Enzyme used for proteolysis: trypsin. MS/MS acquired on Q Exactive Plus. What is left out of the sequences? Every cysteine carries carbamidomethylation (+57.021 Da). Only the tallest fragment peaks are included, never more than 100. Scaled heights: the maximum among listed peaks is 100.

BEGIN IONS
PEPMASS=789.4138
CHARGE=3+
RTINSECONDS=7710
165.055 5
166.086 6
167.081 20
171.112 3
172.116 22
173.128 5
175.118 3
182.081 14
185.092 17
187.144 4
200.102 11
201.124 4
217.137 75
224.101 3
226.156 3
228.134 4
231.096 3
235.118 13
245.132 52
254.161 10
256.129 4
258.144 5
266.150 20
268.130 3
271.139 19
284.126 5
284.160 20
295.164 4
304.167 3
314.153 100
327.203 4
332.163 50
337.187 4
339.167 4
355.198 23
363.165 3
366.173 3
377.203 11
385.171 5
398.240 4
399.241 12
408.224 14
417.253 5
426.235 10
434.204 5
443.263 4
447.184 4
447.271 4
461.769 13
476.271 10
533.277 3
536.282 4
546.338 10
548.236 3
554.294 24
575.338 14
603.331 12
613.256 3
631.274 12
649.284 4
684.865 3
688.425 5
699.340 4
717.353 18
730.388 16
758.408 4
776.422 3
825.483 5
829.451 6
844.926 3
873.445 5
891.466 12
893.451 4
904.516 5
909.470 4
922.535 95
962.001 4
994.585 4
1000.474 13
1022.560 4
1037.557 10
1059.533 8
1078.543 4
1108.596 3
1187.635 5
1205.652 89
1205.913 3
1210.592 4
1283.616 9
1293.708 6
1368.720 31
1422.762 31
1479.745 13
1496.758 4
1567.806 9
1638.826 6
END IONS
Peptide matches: {"MLSLPSVAAQYPADPHLVVTEK": "fairly confident"}
Theoretical neutral mass: 2365.2352 Da
Precursor error: -6.6 ppm
Share of listed intensity explained: 71%
Backbone bonds with an ion: 15 of 21
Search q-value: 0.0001
Peak annotations: 377.203 y3, 476.271 y4, 575.338 y5, 688.425 y6, 825.483 y7, 922.535 y8, 461.769 y8^2+, 1037.557 y9, 1108.596 y10, 1205.652 y11, 603.331 y11^2+, 1368.720 y12, 684.865 y12^2+, 1496.758 y13, 1567.806 y14, 1638.826 y15, 245.132 b2, 332.163 b3, 258.144 y2-H2O, 904.516 y8-H2O, 1187.635 y11-H2O, 1479.745 y13-NH3, 314.153 b3-H2O, 217.137 a2, 304.167 a3, 167.081 int. PS-H2O, 171.112 int. VA, 173.128 int. LS-CO, 185.092 int. PS, 200.102 int. AQ, 201.124 int. LS, 231.096 int. TE, 235.118 int. PH, 266.150 int. PSV-H2O, 271.139 int. AAQ, 284.126 int. PAD, 284.160 int. PSV, 355.198 int. PSVA, 363.165 int. AQY, 426.235 int. PSVAA, 434.204 int. AAQY, 447.184 int. YPAD, 447.271 int. PHLV, 546.338 int. PHLVV, 554.294 int. PSVAAQ